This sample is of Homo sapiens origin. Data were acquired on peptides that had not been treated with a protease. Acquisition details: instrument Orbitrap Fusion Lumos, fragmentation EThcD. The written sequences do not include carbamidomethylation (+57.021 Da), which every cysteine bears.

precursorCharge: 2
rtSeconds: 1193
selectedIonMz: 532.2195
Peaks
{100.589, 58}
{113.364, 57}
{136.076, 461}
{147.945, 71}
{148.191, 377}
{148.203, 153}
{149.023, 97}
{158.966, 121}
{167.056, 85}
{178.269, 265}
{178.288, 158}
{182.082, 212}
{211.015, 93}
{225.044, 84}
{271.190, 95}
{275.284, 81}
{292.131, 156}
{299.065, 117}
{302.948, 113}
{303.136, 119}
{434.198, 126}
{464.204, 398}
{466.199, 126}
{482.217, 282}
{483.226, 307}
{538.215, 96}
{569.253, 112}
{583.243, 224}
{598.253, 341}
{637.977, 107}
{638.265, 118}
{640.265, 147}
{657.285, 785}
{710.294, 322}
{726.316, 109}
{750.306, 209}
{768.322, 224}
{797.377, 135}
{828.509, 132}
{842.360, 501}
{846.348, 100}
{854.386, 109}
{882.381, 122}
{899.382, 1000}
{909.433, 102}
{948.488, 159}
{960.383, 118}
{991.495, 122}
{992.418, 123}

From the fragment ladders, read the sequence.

The 2+ precursor at m/z 532.2195 corresponds to a neutral mass of 1062.424 Da.

From the C-terminus, the y series, with water plus one proton (19.018) as its origin:
y1 182.082: +163.064 = Y
y 598.253: +416.171 = a gap (residues unknown)
y 726.316: +128.063 = Q
MH+ - last y ion: 337.12 = a gap (residues unknown)

b fragments, read from the N-terminus, starting with one proton (1.007):
b 466.199: +465.192 = a gap (residues unknown)
b 640.265: +174.066 = perhaps S + S
b 768.322: +128.057 = Q
b 882.381: +114.059 = perhaps N, or G + G
Step from the last b ion to MH+ less water: 163.04 = Y

Together the steps give [337.12 Da]Q[174.066 Da]Q[114.059 Da]Y, with each open stretch written as its mass.

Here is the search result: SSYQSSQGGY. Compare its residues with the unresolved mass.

SSY weighs 337.127, for the gap of 337.12.
SS weighs 174.064, for the gap of 174.066.
GG weighs 114.043, for the gap of 114.059.
Calculated mass 1062.425 Da; observed 1062.424 Da.

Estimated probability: 99%
Matched peaks: 899.38 = c9 | 657.29 = c6 | 842.36 = c8 | 136.08 = imm. Y | 598.25 = y6 | 710.29 = z7 | 483.23 = c4 | 482.22 = c4-1 | 583.24 = z6+1 | 768.32 = b7 | 182.08 = y1 | 750.31 = b7-18 | 292.13 = internal YQ | 640.27 = b6 | 466.20 = b4 | 882.38 = b9 | 960.38 = z9 | 569.25 = c5-1 | 726.32 = y7